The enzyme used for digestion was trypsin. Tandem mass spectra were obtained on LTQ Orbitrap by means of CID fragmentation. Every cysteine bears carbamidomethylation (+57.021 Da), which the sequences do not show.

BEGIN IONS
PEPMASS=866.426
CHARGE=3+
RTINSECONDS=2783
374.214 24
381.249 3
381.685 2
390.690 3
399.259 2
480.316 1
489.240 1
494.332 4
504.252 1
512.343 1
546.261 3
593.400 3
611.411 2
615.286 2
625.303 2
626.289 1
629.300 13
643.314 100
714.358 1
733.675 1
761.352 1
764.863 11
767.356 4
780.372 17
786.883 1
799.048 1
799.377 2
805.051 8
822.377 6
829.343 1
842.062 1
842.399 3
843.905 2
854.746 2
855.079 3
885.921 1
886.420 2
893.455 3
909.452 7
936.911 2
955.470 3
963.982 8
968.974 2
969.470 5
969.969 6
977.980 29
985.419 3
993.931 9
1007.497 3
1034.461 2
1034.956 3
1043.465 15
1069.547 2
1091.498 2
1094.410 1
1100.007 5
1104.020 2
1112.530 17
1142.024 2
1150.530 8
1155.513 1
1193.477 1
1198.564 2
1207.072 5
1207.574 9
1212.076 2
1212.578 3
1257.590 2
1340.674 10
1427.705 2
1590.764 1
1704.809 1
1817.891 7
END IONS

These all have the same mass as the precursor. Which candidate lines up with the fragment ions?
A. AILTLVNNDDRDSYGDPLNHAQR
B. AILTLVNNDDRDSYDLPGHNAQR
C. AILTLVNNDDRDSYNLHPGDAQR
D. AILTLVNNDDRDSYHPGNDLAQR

C, AILTLVNNDDRDSYNLHPGDAQR.

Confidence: 0.99
Peaks accounted for: y3 at 374.214, b4-H2O at 381.249, y7-H2O++ at 381.685, y7++ at 390.690, b4 at 399.259, y4 at 489.240, b5-H2O at 494.332, y9++ at 504.252, b5 at 512.343, y5 at 546.261, b6-H2O at 593.400, b6 at 611.411, y6-H2O at 625.303, y6-NH3 at 626.289, y11++ at 629.300, y6 at 643.314, b13++ at 714.358, y13++ at 764.863, y20+++ at 767.356, y7 at 780.372, b14-H2O++ at 786.883, y21+++ at 805.051, y14++ at 822.377, b15-H2O++ at 843.905, y8 at 893.455, b16++ at 909.452, y16++ at 936.911, b17-H2O++ at 968.974, b17-NH3++ at 969.470, b17-NH3++ isotope at 969.969, b17++ at 977.980, y17-NH3++ at 985.419, y17++ at 993.931, y9 at 1007.497, y18-H2O++ at 1034.461, y18-NH3++ at 1034.956, y18++ at 1043.465, b10 at 1069.547, y19-NH3++ at 1091.498, y19++ at 1100.007, b20-NH3++ at 1104.020, b20++ at 1112.530, y20-NH3++ at 1142.024, y20++ at 1150.530, y21-NH3++ at 1198.564, y21++ at 1207.072, y21++ isotope at 1207.574, b22++ at 1212.076, b22++ isotope at 1212.578, y11 at 1257.590, b12 at 1340.674, b13 at 1427.705, b14 at 1590.764, b15 at 1704.809, b16 at 1817.891